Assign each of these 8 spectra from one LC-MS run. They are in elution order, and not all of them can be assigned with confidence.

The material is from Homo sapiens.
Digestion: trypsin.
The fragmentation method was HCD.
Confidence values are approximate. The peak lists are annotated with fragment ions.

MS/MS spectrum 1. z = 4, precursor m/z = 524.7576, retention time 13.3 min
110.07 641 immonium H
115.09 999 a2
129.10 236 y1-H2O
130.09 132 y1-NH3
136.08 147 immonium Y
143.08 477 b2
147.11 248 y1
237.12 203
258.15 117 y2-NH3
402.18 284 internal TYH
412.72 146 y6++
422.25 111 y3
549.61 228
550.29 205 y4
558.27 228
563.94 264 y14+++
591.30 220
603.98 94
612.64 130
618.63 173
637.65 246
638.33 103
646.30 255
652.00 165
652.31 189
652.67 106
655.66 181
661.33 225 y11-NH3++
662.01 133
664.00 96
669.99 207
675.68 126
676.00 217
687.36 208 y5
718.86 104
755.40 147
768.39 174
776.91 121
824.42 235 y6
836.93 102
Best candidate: AATYHVDRSGN(deam)VHHQFQK (60%) or AATYHVDRSGNVHHQFQK with an M+1 precursor (25%)

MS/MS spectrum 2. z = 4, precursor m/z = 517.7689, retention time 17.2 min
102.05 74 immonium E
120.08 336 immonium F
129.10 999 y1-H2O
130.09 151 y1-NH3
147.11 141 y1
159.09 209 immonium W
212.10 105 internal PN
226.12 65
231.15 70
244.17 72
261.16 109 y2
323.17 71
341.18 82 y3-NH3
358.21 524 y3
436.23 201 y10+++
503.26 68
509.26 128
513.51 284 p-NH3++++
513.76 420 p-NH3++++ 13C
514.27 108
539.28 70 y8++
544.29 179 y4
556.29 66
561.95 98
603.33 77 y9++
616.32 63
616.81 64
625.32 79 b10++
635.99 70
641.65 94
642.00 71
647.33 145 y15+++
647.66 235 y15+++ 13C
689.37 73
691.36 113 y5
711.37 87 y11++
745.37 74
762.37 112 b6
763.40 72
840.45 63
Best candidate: KFNKEDTKEEKFWPNK (99%)

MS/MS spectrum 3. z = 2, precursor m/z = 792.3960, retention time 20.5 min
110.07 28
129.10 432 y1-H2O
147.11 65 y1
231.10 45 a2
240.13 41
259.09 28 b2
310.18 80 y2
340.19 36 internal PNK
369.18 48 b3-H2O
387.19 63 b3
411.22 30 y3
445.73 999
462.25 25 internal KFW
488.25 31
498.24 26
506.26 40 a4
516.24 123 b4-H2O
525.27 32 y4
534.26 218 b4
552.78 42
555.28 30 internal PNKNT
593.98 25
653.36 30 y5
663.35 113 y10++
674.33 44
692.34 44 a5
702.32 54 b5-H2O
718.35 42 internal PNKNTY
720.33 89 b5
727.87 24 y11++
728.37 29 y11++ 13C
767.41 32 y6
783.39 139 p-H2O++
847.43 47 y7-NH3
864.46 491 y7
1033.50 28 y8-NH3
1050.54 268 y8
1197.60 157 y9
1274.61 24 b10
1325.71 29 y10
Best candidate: EEKFWPNKNTYK (99%)

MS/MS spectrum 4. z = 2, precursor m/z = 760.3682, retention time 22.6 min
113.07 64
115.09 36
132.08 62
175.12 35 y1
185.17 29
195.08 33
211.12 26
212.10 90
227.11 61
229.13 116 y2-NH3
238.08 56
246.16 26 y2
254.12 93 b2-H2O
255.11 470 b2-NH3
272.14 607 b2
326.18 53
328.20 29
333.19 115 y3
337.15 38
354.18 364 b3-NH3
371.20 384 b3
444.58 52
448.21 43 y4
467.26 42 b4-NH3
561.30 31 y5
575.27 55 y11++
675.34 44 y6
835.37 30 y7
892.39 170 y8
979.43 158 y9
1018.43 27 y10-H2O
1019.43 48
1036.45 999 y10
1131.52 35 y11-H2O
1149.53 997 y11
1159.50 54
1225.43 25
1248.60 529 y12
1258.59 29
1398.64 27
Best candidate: NR(cit)VIGSGC(cam)NLDSAR (99%)

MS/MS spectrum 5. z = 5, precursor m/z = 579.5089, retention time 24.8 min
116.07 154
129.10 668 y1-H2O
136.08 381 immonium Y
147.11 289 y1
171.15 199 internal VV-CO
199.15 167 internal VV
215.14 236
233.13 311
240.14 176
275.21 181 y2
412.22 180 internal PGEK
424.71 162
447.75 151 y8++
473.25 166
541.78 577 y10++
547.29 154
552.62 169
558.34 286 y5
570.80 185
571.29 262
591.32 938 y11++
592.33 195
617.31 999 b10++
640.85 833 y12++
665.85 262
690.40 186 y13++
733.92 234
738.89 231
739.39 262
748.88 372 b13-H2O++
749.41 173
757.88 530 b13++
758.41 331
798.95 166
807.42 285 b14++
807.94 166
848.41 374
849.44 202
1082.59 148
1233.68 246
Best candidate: YSKNILDRQDPPSVVVTSHQAPGEKK (90%)

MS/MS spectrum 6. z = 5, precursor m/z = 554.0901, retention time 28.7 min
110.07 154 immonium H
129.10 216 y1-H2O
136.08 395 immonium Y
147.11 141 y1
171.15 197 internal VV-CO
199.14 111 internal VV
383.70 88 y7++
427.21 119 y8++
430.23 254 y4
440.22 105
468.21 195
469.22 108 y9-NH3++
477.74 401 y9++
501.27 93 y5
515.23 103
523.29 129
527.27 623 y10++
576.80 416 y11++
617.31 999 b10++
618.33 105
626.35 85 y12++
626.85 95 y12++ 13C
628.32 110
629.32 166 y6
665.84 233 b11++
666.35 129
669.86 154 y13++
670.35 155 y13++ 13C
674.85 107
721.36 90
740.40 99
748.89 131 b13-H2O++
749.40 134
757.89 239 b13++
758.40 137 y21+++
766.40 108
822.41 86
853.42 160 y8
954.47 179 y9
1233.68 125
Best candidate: YSKNILDRQDPPSVVVTSHQAPGEK with an M+1 precursor (90%)

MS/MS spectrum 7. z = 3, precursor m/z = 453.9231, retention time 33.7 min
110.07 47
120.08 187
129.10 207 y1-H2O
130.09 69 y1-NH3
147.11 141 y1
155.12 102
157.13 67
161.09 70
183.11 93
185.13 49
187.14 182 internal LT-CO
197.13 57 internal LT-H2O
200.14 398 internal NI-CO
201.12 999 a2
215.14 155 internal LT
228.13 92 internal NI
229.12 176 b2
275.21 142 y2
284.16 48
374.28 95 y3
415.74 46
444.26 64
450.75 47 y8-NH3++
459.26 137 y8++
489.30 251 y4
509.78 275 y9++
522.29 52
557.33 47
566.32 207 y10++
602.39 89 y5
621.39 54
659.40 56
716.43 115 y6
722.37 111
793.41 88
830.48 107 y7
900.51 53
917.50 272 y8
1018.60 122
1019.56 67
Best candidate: N(deam)ILTSNNIDVKK (90%) or NILTSNNIDVKK with an M+1 precursor (10%)

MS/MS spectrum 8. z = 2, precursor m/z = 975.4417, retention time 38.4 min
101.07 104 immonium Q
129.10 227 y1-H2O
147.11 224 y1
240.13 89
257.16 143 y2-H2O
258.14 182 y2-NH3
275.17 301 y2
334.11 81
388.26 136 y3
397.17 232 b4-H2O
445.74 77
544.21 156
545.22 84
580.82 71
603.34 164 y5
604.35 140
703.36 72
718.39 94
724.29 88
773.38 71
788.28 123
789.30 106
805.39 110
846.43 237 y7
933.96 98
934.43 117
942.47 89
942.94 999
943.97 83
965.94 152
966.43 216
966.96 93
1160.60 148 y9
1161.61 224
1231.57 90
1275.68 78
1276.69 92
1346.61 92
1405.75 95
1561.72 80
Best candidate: Q(deam)VEGMEDWKQDSQLQK (45%) or QVEGMEDWKQDSQLQK with an M+1 precursor (45%)